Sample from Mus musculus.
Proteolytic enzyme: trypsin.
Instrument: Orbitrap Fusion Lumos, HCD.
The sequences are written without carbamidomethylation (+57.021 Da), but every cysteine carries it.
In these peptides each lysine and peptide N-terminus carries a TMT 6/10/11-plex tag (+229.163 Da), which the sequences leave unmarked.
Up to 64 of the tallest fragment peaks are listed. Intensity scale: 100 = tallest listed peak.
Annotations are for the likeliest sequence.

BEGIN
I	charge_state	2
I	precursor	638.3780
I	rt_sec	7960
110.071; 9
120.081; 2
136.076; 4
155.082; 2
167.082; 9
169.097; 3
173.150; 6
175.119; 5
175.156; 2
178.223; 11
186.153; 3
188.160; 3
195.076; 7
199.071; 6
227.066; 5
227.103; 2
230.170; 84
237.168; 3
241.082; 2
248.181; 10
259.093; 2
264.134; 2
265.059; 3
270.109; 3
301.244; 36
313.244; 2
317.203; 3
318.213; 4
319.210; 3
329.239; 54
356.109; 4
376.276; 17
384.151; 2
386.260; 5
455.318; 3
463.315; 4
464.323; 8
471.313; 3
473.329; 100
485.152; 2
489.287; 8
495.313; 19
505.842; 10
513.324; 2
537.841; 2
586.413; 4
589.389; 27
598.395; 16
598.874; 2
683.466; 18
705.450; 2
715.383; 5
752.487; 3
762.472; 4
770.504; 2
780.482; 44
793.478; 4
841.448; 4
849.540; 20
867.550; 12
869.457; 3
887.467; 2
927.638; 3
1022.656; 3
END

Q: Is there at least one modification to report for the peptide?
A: Yes, specifically phosphorylation on S3.

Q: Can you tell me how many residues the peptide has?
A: The peptide is 7 residues long.

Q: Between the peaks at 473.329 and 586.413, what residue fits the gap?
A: The residue matching the gap of 113.084 is leucine or isoleucine (L/I), residue mass 113.084.

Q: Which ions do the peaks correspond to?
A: y1 = 376.276, y2 = 473.329, y3 = 586.413, y4 = 683.466, b1 = 329.239, y2-18 = 455.318, y5-98 = 752.487, y6-98 = 849.540, b3-98 = 495.313, b5-98 = 705.450, a1 = 301.244, parent-98^2 = 589.389, PS[Phospho] internal = 265.059, cleaved tag = 230.170

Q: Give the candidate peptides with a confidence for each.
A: VPS[Phospho]PLPK, 0.99

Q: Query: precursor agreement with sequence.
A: Calculation gives m/z 638.3775, hence an error of +0.7 ppm.

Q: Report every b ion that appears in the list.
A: b1.

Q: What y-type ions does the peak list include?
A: y1, y2, y3 and y4.

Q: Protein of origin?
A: Ubiquitin-associated domain-containing protein 1 (Ubac1, Q8VDI7), residues 96 to 102.